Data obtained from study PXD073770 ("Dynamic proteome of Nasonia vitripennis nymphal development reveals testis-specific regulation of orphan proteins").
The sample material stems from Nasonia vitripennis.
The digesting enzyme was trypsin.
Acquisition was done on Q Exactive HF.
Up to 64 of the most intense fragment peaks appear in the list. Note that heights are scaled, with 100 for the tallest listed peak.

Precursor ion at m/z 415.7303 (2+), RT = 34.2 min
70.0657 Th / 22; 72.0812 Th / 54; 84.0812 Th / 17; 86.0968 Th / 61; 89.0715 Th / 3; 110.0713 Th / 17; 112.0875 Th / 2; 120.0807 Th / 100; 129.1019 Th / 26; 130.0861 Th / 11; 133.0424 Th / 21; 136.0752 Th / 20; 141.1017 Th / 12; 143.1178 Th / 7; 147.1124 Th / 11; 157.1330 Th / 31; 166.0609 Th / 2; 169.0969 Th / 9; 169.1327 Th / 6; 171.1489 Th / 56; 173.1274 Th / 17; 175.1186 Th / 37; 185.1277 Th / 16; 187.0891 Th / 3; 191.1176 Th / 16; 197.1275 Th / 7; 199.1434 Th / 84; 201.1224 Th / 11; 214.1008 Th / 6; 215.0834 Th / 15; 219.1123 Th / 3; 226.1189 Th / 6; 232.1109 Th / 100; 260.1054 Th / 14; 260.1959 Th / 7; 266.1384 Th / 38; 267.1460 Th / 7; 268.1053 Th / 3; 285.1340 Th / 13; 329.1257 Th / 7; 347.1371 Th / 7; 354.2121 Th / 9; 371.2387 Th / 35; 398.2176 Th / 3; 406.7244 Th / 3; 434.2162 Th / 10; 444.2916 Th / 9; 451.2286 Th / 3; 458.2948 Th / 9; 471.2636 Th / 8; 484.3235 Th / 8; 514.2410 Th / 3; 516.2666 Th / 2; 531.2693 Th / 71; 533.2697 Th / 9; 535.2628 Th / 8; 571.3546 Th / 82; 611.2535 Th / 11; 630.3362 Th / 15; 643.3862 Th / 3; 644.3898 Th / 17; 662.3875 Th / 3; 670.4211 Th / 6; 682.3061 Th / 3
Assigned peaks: 70.07 = P immonium, 72.08 = V immonium, 86.10 = L/I immonium, 112.09 = R-NH3 immonium, 133.04 = a1, 175.12 = y1, 232.11 = a2, 260.11 = b2, 329.13 = b3-H2O, 347.14 = b3, 354.21 = y3-NH3, 371.24 = y3, 406.72 = parent-H2O^2, 484.32 = y4, 571.35 = y5, 670.42 = y6
First choice: C(+57.02)VSIPVR
ID confidence: 99%
Other possibilities: -
Precursor error: -2.4 ppm; Share of listed intensity explained: 38%; Cleavages seen: 5 of 6; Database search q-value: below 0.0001; Precursor neutral mass: 829.446 Da; Stretches of unproven order: P5-V6